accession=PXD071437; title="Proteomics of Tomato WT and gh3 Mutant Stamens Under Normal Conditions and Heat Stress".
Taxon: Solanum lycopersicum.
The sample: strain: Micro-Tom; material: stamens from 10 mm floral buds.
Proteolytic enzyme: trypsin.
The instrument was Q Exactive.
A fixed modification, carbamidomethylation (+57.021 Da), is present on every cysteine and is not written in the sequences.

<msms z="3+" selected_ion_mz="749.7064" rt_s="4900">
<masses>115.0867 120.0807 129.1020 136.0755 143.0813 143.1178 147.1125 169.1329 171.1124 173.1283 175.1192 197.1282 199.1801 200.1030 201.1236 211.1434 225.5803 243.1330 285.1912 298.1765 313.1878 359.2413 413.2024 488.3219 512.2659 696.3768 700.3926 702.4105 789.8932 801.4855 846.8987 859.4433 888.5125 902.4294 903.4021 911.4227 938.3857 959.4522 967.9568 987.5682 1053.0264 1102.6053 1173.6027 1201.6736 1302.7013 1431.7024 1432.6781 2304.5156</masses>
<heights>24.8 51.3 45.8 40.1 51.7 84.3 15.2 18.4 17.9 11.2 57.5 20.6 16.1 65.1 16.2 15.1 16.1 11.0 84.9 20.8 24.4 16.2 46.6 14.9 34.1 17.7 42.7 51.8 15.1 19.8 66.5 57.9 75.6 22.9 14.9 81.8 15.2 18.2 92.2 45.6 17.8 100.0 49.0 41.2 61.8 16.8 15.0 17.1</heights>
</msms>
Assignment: AAGILENFEEGEKYAEHAIR [99%]
Monoisotopic mass: 2246.0968 Da; Mass error: +0.3 ppm; Bonds covered: 12 of 19; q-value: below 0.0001; Taxon: Solanum lycopersicum; Neutral mass: 2246.097 Da; Order taken from the database: G11-K13, A15-H17, A18-I19
Assigned peaks:
mz,ion
115.0867,a2
120.0807,immonium F
136.0755,immonium Y
143.0813,b2
143.1178,internal-GI-CO
171.1124,internal-GI
175.1192,y1
200.1030,b3
243.1330,internal-LE
285.1912,a4
313.1878,b4
359.2413,y3
696.3768,y6
789.8932,y13^2+
846.8987,y14^2+
859.4433,y7
902.4294,y15-H2O^2+
911.4227,y15^2+
959.4522,y16-NH3^2+
967.9568,y16^2+
1053.0264,y18^2+
1173.6027,y10
1431.7024,y12
Probable second peptide in the scan: VPTVDVSVVDLTVR, charge 2, m/z 749.93; its peaks: b2 197.1282, b3 298.1765, y4 488.3219, y6 702.4105, y7 801.4855, y8 888.5125, y10 1102.6053, y11 1201.6736